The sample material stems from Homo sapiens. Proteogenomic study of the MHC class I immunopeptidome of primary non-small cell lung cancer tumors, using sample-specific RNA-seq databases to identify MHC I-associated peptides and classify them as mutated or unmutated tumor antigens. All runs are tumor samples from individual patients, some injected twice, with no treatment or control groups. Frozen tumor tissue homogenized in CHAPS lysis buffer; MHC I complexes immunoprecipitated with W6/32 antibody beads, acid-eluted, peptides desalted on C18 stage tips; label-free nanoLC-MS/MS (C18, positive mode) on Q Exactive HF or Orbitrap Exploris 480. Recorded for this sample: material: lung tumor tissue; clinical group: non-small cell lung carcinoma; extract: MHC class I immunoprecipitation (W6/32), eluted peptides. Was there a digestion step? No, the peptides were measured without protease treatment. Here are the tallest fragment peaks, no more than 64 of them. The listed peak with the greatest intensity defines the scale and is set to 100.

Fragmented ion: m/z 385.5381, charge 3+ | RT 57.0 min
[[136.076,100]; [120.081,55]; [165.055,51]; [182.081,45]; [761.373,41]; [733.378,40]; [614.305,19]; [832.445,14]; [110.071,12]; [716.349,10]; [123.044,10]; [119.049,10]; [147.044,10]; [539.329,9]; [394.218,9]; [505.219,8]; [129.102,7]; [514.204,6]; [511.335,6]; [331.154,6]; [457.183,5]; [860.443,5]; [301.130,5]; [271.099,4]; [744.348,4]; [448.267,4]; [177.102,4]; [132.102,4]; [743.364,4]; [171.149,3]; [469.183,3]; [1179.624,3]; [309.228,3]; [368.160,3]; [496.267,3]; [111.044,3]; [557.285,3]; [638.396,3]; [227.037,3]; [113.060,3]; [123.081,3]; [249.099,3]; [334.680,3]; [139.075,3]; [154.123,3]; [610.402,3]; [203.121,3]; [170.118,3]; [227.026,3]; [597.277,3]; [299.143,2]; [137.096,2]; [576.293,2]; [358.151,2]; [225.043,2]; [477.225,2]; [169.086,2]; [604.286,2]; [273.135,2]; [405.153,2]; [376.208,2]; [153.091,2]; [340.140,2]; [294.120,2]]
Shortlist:
  KQHYGFVLY, high
Molecular formula: C57H79N13O13; Theoretical neutral mass: 1153.5920 Da; Error: +0.4 ppm; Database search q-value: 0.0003; Protein match: Beta-galactosidase (GLB1, P16278); Protein's organism: Homo sapiens; Observed mass: 1153.592 Da
Peak identities: 182.081 y1, 394.218 b3, 557.285 b4, 614.305 b5, 761.373 b6, 860.443 b7, 120.081 b2-H2O++, 376.208 b3-H2O, 597.277 b5-NH3, 299.143 b5-NH3++, 743.364 b6-H2O, 744.348 b6-NH3, 733.378 a6, 832.445 a7, 273.135 int HY-CO, 301.130 int HY, 358.151 int HYG, 368.160 int YGF, 505.219 int HYGF, 110.071 imm H, 136.076 imm Y